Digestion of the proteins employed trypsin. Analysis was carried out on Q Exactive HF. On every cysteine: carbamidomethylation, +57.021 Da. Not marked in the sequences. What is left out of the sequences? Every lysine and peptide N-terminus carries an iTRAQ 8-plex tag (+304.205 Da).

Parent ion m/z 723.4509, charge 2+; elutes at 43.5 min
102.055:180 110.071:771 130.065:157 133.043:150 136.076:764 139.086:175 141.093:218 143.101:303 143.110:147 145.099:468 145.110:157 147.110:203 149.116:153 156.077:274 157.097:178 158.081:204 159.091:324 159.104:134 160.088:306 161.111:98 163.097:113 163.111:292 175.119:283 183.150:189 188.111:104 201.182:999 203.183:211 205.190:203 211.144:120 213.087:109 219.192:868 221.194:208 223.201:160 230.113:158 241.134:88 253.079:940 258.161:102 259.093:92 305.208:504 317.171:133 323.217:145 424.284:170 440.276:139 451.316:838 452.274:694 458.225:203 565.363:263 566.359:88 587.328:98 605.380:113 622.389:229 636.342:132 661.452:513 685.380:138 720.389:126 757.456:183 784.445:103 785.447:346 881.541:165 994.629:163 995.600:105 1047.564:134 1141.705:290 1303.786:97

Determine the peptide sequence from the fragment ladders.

The precursor has m/z 723.4509 and charge 2+, which gives a neutral mass of 1444.887 Da.

Starting from water plus a proton (19.018), the y series reads from the C-terminus:
y1 451.316: +432.298 = K(+304.21)
y3 661.452: +210.136 = a gap (could be L/I + P, in either order)
y5 881.541: +220.089 = a gap (could be G + Y, in either order)
y6 994.629: +113.088 = L/I
Going from the last y ion to the whole peptide (MH+): 451.27 = F with the terminal +304.21

Beginning at a proton (1.007), read the b ions from the N-terminus:
b1 452.274: +451.267 = F with the terminal +304.21
b2 565.363: +113.089 = L/I
b3 622.389: +57.026 = G
b4 785.447: +163.058 = Y
b6 995.600: +210.153 = a gap (could be L/I + P, in either order)
Last b ion to MH+ minus water: 432.28 = K(+304.21)

These singly charged ions give only part of the sequence: FLGY[gap 210.153]K. Any L could be I.

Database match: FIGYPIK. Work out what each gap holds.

210.153 = PI (calculated 210.137)
Total: 1444.890 Da calculated, 1444.887 Da from the precursor.

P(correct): 0.90
Identified fragments: immonium Y = 136.076 | a1 = 424.284 | y1 = 451.316 | b1 = 452.274 | b2 = 565.363 | b3 = 622.389 | y3 = 661.452 | a4 = 757.456 | b4 = 785.447 | y5 = 881.541 | y6 = 994.629 | b6 = 995.600